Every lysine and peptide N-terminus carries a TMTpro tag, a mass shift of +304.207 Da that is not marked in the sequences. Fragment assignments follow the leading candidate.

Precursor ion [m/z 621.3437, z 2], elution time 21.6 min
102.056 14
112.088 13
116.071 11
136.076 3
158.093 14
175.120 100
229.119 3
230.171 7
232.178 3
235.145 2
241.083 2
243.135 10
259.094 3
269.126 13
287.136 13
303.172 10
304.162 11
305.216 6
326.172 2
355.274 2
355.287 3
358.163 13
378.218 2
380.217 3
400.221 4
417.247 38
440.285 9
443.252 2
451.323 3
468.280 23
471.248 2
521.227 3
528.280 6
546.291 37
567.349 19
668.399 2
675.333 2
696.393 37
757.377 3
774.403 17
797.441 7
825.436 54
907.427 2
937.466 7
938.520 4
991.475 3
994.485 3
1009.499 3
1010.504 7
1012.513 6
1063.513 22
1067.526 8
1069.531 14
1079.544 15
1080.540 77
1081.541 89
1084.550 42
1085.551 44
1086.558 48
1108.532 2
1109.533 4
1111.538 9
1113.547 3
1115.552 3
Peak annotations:
ion	m/z
Imm-E	102.056
Imm-R-NH3	112.088
Imm-Y	136.076
y1-NH3	158.093
y1	175.120
int(VE)	229.119
int(EE-H2O)	241.083
int(EI)	243.135
int(EE)	259.094
y2-NH3	287.136
y2	304.162
cleaved tag	305.216
int(VEE)	358.163
y3-NH3	400.221
y3	417.247
a1	440.285
b1	468.280
int(VEEI)	471.248
y4-H2O	528.280
y4	546.291
b2	567.349
a3	668.399
y5	675.333
b3	696.393
y6-NH3	757.377
y6	774.403
a4	797.441
b4	825.436
b5	938.520
Peptide candidates:
1. YVEEIER 99%
Modified residues: only the fixed ones; Formula: C49[13C]7H89N11[15N]2O18; Calculated mass: 1240.6624 Da; Bond coverage: 6 of 6; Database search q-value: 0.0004

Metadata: The sample is from Mus musculus. The sample: run type: fraction series; material: white adipose tissue; fraction: basic pH reverse phase fraction 12. The enzyme used for digestion was trypsin. MS2 spectra: HCD, acquired on Q Exactive HF.